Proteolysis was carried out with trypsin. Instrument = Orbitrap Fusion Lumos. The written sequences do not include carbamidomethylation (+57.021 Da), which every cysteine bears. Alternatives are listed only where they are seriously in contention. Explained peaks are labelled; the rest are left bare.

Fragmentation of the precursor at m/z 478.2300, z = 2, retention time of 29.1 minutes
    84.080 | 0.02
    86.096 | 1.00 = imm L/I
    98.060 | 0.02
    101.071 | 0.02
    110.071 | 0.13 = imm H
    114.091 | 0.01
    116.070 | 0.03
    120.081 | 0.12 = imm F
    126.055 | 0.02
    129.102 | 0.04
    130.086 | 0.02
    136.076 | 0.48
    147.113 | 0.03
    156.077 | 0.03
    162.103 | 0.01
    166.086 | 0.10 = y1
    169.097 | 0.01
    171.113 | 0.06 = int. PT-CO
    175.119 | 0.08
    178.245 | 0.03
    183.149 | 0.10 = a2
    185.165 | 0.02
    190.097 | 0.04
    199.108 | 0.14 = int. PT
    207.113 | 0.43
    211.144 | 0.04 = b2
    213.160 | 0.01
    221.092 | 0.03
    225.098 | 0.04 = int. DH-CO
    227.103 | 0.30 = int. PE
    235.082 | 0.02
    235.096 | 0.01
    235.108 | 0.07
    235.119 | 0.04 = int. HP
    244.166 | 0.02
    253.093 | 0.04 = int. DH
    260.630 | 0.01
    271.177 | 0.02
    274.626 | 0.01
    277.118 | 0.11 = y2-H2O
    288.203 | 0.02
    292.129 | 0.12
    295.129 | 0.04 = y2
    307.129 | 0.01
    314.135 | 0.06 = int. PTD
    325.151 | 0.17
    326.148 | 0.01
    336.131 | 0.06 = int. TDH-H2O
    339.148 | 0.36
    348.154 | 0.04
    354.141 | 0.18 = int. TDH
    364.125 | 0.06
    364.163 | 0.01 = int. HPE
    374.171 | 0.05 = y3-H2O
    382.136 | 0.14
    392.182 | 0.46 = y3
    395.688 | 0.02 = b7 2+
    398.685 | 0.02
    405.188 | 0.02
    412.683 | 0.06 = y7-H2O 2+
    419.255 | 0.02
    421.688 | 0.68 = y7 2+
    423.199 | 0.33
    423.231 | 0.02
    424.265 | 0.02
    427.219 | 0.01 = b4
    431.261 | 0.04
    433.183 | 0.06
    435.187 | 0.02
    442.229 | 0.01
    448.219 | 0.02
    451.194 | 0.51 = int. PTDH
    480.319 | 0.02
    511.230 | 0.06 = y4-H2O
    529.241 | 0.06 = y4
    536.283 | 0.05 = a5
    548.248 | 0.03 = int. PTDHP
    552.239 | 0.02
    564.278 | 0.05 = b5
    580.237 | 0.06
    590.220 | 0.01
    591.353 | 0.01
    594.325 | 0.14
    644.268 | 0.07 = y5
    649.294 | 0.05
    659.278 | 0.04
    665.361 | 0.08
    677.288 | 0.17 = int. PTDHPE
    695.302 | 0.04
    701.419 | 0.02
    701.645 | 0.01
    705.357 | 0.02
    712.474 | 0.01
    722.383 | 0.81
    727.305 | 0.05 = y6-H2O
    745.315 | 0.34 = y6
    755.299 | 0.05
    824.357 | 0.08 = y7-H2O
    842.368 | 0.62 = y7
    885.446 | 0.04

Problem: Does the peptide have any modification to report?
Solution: None.

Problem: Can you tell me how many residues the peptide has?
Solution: Length: 8 residues.

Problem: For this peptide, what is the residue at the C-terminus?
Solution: F = phenylalanine.

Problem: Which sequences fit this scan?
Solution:
1. IPTDHPEF 99%

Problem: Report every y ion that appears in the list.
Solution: y1, y2, y3, y4, y5, y6 and y7.

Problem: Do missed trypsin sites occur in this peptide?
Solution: The peptide contains none.